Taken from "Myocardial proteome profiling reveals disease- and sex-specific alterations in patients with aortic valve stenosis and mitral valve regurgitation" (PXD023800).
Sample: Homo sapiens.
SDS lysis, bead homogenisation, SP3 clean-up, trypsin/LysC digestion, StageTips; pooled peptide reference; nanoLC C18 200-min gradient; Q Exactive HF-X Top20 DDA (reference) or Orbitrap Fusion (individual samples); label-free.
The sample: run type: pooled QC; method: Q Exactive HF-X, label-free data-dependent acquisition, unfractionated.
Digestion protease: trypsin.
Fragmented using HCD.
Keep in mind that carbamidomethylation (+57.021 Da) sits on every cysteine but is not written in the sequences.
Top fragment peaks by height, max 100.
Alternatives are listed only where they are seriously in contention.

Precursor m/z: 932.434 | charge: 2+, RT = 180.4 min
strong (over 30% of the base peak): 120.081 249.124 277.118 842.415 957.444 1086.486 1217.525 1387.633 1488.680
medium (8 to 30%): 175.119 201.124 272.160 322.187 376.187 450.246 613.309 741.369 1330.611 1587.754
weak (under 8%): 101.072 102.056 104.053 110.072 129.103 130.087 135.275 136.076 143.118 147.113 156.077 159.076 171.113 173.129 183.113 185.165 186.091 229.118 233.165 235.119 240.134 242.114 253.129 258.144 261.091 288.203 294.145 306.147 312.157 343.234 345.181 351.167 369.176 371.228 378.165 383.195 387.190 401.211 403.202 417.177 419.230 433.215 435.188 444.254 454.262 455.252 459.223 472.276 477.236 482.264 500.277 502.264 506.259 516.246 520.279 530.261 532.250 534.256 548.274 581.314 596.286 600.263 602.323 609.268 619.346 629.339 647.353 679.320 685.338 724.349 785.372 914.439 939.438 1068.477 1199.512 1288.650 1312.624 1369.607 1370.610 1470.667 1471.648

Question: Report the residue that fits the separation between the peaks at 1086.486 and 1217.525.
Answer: The spacing comes out at 131.039. That corresponds to methionine (M), residue mass 131.040.

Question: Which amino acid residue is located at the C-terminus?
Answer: It is arginine (R).

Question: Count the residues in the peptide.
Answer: Its length is 15 residues.

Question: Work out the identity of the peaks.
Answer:
y1 +R	175.12
y2 +F	322.19
y3 +Q	450.25
y4 +Y	613.31
y5 +Q	741.37
y6 +T	842.42
y7 +D	957.44
y8 +E	1086.49
y9 +M	1217.53
y9^2	609.27
y10 +L	1330.61
y11 +G	1387.63
y12 +T	1488.68
y13 +V	1587.75
b2 +FE	277.12
b3 +V	376.19
b4 +T	477.24
b5 +G	534.26
y3-NH3	433.22
y4-NH3	596.29
y5-NH3	724.35
y7-H2O	939.44
y8-H2O	1068.48
y9-H2O	1199.51
y9-H2O^2	600.26
y11-NH3	1370.61
y12-H2O	1470.67
y12-NH3	1471.65
y13-H2O^2	785.37
b4-H2O	459.22
b5-H2O	516.25
a2	249.12
a5	506.26
internal GL-CO	143.12
internal TG	159.08
internal GL	171.11
internal VT-CO	173.13
internal VT-H2O	183.11
internal VT	201.12
internal EV	229.12
internal VTG-H2O	240.13
internal VTG	258.14
internal ME	261.09
internal TGL	272.16
internal VTGL	371.23
internal EVTG	387.19
internal TGLM	403.20
Imm-Q	101.07
Imm-E	102.06
Imm-M	104.05
Imm-F	120.08
Imm-Y	136.08

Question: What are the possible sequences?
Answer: FEVTGLMEDTQYQFR, 0.99

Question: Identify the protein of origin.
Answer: Titin (TTN, Q8WZ42), residues 20576 to 20590.

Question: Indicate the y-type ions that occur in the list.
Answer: y1, y2, y3, y4, y5, y6, y7, y8, y9, y10, y11, y12 and y13.